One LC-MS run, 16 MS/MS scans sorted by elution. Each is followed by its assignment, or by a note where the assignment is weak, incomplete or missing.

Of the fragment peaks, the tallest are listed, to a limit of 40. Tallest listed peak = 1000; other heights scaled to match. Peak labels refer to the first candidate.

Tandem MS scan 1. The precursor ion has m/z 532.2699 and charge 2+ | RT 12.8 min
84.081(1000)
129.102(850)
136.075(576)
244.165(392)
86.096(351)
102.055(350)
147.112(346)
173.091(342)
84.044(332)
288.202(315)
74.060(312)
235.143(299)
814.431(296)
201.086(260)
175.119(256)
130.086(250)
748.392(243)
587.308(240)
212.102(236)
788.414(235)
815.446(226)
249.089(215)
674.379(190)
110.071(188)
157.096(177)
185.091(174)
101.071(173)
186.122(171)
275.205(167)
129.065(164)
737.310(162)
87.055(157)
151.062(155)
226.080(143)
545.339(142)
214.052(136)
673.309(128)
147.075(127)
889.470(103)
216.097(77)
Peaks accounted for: 74.060: a1; 84.044: Imm-Q-NH3; 84.081: Imm-K-NH3; 86.096: Imm-L/I; 87.055: Imm-N; 101.071: Imm-Q; 129.102: y1-H2O; 130.086: y1-NH3; 147.112: y1; 185.091: b2-CH4SO; 244.165: y2; 249.089: b2; 587.308: y5; 673.309: b6-H2O; 814.431: y7
Ranked matches:
* TM(ox)NLSQQPK selected as M+1 (0.99)
Elemental formula: C43H75N13O16S | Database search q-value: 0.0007

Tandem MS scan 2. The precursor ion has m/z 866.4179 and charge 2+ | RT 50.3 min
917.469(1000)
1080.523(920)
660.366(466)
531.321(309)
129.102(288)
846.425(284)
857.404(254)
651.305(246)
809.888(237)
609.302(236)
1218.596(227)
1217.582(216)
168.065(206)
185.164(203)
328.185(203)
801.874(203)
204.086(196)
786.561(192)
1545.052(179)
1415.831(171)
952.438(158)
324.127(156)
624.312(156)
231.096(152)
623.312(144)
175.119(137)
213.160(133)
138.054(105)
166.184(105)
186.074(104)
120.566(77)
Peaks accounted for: 129.102: y1-H2O; 185.164: a2; 213.160: b2; 324.127: internal ADH; 328.185: b3; 531.321: y4; 609.302: y10²⁺; 623.312: a6; 624.312: a6 iso1; 651.305: b6; 660.366: y5; 846.425: y7; 857.404: parent-NH3²⁺; 917.469: y8; 1080.523: y9; 1217.582: y10
Ranked matches:
* LVDADHYAADEVREK selected as M+1 (0.99)
Elemental formula: C74H115N21O27 | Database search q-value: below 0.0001

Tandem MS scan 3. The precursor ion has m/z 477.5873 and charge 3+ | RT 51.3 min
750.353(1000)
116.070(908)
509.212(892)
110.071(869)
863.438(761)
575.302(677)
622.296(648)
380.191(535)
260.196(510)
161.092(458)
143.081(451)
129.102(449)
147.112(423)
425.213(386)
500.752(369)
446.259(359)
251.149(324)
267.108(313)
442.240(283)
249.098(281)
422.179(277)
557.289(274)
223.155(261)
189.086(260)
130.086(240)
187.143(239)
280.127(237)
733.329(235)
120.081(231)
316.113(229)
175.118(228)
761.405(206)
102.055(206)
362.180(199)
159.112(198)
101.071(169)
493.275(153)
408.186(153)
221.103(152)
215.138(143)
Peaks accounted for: 101.071: a1; 102.055: Imm-E; 129.102: y1-H2O; 130.086: y1-NH3; 147.112: y1; 260.196: y2; 316.113: internal EGE; 425.213: b3-NH3; 442.240: b3; 446.259: y4; 557.289: y5-H2O; 575.302: y5; 761.405: y7
Ranked matches:
* QK(cam)QLDSVEGELK (0.70)
* other (0.30)

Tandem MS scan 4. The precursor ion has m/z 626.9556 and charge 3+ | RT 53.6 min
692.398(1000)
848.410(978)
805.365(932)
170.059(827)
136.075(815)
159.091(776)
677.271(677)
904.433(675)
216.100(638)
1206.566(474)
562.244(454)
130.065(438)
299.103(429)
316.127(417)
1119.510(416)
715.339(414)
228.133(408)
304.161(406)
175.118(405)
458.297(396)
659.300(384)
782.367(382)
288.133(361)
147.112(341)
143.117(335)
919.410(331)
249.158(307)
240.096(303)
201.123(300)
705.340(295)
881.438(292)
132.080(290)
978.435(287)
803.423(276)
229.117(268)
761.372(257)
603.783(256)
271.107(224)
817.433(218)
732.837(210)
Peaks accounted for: 159.091: Imm-W; 175.118: y1; 288.133: a2; 304.161: y2; 316.127: b2; 562.244: y4; 603.783: y10²⁺; 659.300: y11-NH3²⁺; 677.271: y5; 805.365: y6; 904.433: y7; 1206.566: y10
Ranked matches:
* WEVEQSSQVKDEEER selected as M+1 (0.95)
Elemental formula: C78H120N22O32 | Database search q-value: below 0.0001

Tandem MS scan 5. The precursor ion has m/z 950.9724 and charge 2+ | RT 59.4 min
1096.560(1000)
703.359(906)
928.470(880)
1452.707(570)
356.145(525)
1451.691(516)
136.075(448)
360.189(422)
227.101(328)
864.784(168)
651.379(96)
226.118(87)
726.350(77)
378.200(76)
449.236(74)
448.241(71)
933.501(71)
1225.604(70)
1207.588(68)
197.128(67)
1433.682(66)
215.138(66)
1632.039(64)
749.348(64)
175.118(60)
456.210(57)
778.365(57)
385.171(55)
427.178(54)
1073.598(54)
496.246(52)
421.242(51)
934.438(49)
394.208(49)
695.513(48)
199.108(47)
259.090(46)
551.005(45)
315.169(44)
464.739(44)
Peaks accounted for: 136.075: Imm-Y; 197.128: b2-H2O; 199.108: internal PE-CO; 215.138: b2; 226.118: internal PQ; 227.101: internal PE; 259.090: internal EE; 356.145: internal PEE; 360.189: b3-H2O; 378.200: b3; 385.171: internal PSAE; 394.208: internal PAPQ; 421.242: a4; 427.178: internal APEE; 448.241: y4; 449.236: b4; 456.210: internal PSAEA; 464.739: y9²⁺; 703.359: y7; 726.350: y14²⁺; 928.470: y9; 1096.560: y11; 1207.588: y12-H2O; 1225.604: y12; 1433.682: y14-H2O; 1451.691: y14; 1452.707: b14
Ranked matches:
* LTYAPEEPAPQPSAEATK selected as M+1 (0.90)
Elemental formula: C84H130N20O30 | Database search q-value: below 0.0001

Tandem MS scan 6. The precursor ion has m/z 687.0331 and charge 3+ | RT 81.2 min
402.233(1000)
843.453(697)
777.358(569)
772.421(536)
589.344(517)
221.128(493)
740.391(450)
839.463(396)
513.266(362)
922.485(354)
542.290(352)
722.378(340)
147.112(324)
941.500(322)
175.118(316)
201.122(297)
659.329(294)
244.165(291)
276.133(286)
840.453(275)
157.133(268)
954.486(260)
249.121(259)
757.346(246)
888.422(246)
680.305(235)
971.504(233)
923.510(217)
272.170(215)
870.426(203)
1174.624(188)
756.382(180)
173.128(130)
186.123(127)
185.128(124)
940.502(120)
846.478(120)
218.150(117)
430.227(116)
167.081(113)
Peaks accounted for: 147.112: y1; 157.133: a2; 185.128: b2; 186.123: internal GK; 201.122: y2-NH3; 218.150: y2; 221.128: internal TF-CO; 249.121: internal TF; 276.133: internal FQ; 402.233: y4; 513.266: y5-NH3; 542.290: b6; 659.329: y6; 722.378: b8-H2O; 740.391: b8; 756.382: b15-NH3²⁺; 772.421: y7; 839.463: b9; 843.453: y8; 922.485: b10-H2O; 940.502: b10; 941.500: b10 iso1; 954.486: y9-NH3; 971.504: y9
Ranked matches:
* ALGKGDPTVTFQALEQPSAK selected as M+1 (0.99)
Elemental formula: C91H148N24O30 | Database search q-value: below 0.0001

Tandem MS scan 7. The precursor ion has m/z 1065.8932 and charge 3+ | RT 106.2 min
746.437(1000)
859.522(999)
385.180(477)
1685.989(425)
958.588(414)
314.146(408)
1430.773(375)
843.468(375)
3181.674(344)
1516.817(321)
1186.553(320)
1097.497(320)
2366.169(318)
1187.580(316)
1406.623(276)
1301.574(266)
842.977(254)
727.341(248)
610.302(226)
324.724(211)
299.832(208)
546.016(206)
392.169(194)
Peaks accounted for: 314.146: b3; 385.180: b4; 746.437: y8; 859.522: y9; 958.588: y10; 1516.817: y15
Ranked matches:
* ANQAIQLAC(cam)QNLANPASSQQQVLSAATVVAK selected as M+1 (0.35)
* ANQAIQLAC(cam)QNLANPASSQ(deam)QQVLSAATVVAK (0.10)
* ANQAIQLAC(cam)QNLANPASSQQ(deam)QVLSAATVVAK (0.05)
* ANQAIQLAC(cam)QNLANPASSQQQ(deam)VLSAATVVAK (0.05)
* other (0.45)

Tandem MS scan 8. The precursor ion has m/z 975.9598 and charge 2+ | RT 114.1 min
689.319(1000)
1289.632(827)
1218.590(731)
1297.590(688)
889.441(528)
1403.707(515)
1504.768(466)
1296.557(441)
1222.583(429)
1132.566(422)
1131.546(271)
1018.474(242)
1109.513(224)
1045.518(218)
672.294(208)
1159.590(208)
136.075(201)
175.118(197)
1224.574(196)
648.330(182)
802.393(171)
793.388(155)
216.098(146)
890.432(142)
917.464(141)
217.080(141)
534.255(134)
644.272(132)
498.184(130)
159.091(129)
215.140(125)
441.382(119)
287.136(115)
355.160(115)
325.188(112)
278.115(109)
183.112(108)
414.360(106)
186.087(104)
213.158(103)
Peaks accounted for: 159.091: Imm-W; 175.118: y1; 186.087: b2; 215.140: internal TI; 216.098: internal NT; 217.080: internal ES; 287.136: b3; 644.272: b6-NH3; 672.294: y5-NH3; 689.319: y5; 802.393: y6; 889.441: y7; 1018.474: y8; 1131.546: y9; 1218.590: y10; 1289.632: y11
Ranked matches:
* ANTC(cam)TIASLESLPWAC(cam)R selected as M+1 (0.90)
* AN(deam)TC(cam)TIASLESLPWAC(cam)R (0.05)
Elemental formula: C82H132N24O27S2 | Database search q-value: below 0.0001

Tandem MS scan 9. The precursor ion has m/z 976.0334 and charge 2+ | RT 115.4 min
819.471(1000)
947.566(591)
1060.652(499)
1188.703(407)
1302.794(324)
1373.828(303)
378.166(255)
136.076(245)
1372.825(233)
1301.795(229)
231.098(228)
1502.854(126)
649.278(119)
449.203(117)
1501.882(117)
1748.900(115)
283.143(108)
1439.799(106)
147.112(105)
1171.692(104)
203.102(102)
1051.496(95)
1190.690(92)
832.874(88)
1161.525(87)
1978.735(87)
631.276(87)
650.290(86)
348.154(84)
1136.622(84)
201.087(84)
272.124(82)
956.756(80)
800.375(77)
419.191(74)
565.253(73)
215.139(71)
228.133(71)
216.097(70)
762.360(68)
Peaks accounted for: 201.087: internal AE; 203.102: a2; 231.098: b2; 272.124: internal AEA; 348.154: internal EFA; 378.166: b3; 419.191: internal FAEA; 449.203: b4; 631.276: b6-H2O; 649.278: b6; 762.360: b7; 819.471: y7; 947.566: y8; 1060.652: y9; 1171.692: y10-NH3; 1188.703: y10; 1301.795: y11; 1302.794: y11 iso1; 1372.825: y12; 1373.828: y12 iso1; 1501.882: y13
Ranked matches:
* TEFAEALQLKPTSLFVR selected as M+1 (0.90)
Elemental formula: C90H144N22O26

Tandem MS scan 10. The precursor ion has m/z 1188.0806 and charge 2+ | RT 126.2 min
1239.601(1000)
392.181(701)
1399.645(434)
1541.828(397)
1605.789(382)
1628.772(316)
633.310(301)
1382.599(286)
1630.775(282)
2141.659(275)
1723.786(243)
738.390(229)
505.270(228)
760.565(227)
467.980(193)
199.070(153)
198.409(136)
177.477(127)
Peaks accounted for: 392.181: b3; 505.270: b4; 1239.601: y11; 1382.599: y12-NH3; 1399.645: y12; 1628.772: y14
Ranked matches:
* LDYLQITQC(cam)PGPFYQANAFK selected as M+1 (0.90)
Elemental formula: C110H160N26O31S | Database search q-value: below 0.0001

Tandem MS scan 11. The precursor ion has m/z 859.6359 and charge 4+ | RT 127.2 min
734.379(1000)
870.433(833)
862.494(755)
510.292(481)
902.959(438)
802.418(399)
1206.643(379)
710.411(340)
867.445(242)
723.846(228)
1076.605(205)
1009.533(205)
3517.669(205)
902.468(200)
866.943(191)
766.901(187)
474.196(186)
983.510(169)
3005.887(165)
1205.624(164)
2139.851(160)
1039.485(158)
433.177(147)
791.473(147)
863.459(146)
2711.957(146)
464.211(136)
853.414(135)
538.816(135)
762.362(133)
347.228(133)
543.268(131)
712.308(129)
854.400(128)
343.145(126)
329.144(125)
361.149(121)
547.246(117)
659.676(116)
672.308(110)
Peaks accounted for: 329.144: internal PSGS; 343.145: b3-H2O; 347.228: y3; 361.149: b3; 510.292: y4; 710.411: y6; 853.414: y7-NH3; 870.433: y7; 983.510: y8
Ranked matches:
* SSWVM(ox)TC(cam)AYAPSGSYVAC(cam)GGLDNIC(cam)SIYSLK selected as M+2 (0.45)
* SSWVM(ox)TC(cam)AYAPSGSYVAC(cam)GGLDN(deam)IC(cam)SIYSLK selected as M+1 (0.15)
* other (0.40)

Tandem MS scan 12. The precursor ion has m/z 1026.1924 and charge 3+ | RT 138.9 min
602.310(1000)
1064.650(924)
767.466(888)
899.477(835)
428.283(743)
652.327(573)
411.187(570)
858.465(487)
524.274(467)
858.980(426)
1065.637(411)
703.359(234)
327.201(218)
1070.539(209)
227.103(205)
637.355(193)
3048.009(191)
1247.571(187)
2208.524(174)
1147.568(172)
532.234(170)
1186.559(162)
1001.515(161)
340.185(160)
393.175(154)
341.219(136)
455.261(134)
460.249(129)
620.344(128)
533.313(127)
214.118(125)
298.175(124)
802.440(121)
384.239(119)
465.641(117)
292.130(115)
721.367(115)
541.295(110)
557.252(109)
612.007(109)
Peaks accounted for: 214.118: b2; 298.175: internal TPV; 327.201: b3; 341.219: internal VLQ; 455.261: b4; 524.274: b5-H2O; 602.310: y5; 637.355: b6-H2O; 652.327: internal PVTPEQ; 703.359: y6; 721.367: y13-H2O²⁺; 802.440: y7; 899.477: y8; 1070.539: b10; 1147.568: y10
Ranked matches:
* NVLQSIQTADPVWYQALM(ox)TPVTPEQTK selected as M+2 (0.90)
Elemental formula: C137H216N34O44S | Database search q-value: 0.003

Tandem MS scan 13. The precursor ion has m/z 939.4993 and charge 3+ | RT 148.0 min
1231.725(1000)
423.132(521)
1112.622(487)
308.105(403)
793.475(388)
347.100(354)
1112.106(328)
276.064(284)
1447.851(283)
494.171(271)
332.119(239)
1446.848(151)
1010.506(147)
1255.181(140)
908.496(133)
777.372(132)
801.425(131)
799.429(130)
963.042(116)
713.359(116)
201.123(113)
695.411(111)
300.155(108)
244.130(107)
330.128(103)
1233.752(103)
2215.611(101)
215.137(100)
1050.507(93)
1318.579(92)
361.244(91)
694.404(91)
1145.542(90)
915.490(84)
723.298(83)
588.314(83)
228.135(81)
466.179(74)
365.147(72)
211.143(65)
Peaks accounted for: 201.123: internal LS; 211.143: internal PL; 215.137: internal TI; 276.064: internal C(cam)D; 300.155: internal GEL; 308.105: b2; 347.100: internal C(cam)DA; 361.244: y3; 365.147: internal YSN; 423.132: b3; 494.171: b4; 694.404: y6; 695.411: y6 iso1; 793.475: y7; 908.496: y8; 1112.106: y20²⁺; 1231.725: y11; 1446.848: y13; 1447.851: y13 iso1
Ranked matches:
* FC(cam)DAVGELYSNLSKPLLDVGLYTIK selected as M+1 (0.90)
Elemental formula: C129H203N29O39S | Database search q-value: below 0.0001

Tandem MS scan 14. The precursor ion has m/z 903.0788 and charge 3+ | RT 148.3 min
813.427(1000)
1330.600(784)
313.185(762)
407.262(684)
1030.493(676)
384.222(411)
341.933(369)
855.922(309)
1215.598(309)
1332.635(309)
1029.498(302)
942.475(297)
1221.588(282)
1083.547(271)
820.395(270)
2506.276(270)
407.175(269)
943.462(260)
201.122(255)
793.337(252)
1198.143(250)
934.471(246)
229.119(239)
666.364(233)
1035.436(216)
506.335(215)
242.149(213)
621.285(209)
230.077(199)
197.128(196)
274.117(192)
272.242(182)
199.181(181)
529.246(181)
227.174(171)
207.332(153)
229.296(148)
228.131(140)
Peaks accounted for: 201.122: internal LD-CO; 229.119: internal LD; 230.077: internal DN; 242.149: internal LQ; 274.117: internal WS; 313.185: b3; 384.222: b4; 407.175: internal FC(cam)V; 407.262: y3; 506.335: y4; 666.364: y5; 813.427: y6; 942.475: y7; 1029.498: y8; 1030.493: y8 iso1; 1215.598: y9; 1330.600: y10
Ranked matches:
* ALQALDM(ox)DSDNSVDWSEFC(cam)VFLK selected as M+1 (0.85)
* other (0.15)
Elemental formula: C118H176N28O41S2 | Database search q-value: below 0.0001

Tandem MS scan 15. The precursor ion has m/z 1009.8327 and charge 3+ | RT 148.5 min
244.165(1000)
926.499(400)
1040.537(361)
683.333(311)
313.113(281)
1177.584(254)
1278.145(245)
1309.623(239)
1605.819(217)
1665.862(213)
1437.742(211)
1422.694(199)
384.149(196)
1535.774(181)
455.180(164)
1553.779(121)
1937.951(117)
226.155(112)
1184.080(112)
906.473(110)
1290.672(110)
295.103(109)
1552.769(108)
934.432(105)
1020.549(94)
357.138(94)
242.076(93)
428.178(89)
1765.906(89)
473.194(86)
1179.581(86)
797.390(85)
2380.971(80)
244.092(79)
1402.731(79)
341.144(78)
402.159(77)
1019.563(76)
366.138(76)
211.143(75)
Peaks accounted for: 211.143: internal PL; 226.155: y2-H2O; 244.092: b3; 244.165: y2; 313.113: b4-H2O; 384.149: b5-H2O; 402.159: b5; 455.180: b6-H2O; 473.194: b6; 683.333: internal PLQQTD; 926.499: y8; 1040.537: y9; 1177.584: y10; 1290.672: y11; 1437.742: y12; 1535.774: y13-NH3; 1552.769: y13; 1553.779: y13 iso1; 1665.862: y14
Ranked matches:
* AN(deam)GSAASTADTAASALIDFLHNPLQQTDPK selected as M+1 (0.90)
Elemental formula: C129H204N36O48

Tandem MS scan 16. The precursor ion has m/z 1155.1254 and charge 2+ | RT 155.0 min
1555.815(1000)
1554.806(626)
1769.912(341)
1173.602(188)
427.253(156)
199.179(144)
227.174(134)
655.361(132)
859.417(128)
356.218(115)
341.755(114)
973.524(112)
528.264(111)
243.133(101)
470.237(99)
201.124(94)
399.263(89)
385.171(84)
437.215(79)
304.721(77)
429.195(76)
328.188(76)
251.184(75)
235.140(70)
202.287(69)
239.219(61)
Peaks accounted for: 199.179: a2; 227.174: b2; 328.188: internal LDV; 356.218: b3; 427.253: b4; 429.195: internal EALD; 470.237: internal PWVS; 655.361: b6; 859.417: y7; 1554.806: y13; 1555.815: y13 iso1
Ranked matches:
* IIEALDVPWVSLLSLDSFYK selected as M+1 (0.90)
Elemental formula: C111H170N22O31 | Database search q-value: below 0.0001

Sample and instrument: The sample was sourced from Mytilus edulis. Experimental condition: material: digestive gland mitochondria; extract: phosphoprotein enrichment; treatment: normoxic control. The digestion used trypsin. The peptides were measured on Q Exactive.